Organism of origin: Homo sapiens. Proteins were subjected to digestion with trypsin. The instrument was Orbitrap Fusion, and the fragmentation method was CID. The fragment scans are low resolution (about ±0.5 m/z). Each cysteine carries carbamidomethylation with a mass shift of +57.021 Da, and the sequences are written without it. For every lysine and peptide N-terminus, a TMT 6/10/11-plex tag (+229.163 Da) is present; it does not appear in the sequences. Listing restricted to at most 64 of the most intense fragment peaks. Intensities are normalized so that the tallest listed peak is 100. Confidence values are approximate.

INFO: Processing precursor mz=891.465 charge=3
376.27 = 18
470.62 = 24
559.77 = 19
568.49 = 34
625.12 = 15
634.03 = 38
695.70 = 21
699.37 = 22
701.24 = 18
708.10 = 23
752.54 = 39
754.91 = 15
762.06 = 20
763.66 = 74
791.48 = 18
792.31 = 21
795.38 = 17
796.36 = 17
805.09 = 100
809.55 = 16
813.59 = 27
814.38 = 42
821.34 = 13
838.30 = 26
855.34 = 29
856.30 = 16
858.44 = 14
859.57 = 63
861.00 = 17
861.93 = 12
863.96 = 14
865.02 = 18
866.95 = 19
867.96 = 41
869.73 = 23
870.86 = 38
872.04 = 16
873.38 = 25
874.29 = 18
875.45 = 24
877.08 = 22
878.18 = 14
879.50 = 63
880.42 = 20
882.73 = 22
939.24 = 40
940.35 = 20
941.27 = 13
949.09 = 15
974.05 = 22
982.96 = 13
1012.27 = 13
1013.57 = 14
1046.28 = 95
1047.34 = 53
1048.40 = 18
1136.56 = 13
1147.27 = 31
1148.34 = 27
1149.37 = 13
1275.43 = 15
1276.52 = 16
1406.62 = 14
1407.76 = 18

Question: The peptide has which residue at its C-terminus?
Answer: R, arginine.

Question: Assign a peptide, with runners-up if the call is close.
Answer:
1) EQTLHTPVMMQTPQLTSTIMR (confidence 0.99)

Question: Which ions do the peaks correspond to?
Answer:
708.10 y(6)
821.34 y(7)
949.09 y(8)
1046.28 y(9)
1147.27 y(10)
1275.43 y(11)
1406.62 y(12)
701.24 b(4)
838.30 b(5)
939.24 b(6)
568.49 b(8)++
634.03 b(9)++
699.37 b(10)++
763.66 b(11)++
814.38 b(12)++
982.96 b(15)++
940.35 b(6) 13C
1047.34 y(9) 13C
1148.34 y(10) 13C

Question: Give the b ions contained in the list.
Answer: b4, b5, b6, b8, b9, b10, b11, b12 and b15.